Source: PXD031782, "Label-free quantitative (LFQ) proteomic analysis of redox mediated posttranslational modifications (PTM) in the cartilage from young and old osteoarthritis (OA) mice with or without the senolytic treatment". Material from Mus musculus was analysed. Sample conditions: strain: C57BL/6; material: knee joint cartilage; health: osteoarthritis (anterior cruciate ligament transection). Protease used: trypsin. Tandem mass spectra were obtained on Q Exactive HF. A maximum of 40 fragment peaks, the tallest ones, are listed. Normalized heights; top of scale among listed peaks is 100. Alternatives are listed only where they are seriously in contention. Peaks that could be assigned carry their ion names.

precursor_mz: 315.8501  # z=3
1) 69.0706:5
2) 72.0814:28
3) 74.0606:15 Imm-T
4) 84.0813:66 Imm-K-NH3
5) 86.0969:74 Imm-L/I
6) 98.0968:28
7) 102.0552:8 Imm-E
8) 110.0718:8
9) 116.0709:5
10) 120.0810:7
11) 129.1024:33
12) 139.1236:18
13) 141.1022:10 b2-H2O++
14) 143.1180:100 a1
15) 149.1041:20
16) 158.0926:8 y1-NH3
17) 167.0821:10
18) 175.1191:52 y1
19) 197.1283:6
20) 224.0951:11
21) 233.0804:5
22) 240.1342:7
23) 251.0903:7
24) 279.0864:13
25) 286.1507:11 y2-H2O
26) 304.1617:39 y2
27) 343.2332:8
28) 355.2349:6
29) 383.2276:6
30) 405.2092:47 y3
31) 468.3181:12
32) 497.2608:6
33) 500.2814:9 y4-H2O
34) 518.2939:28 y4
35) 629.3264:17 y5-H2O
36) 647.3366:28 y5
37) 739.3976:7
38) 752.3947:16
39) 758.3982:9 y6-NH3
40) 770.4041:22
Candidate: [Carbamidomethyl]-IKELTER
How sure: medium, 75%
Other possibilities: nothing close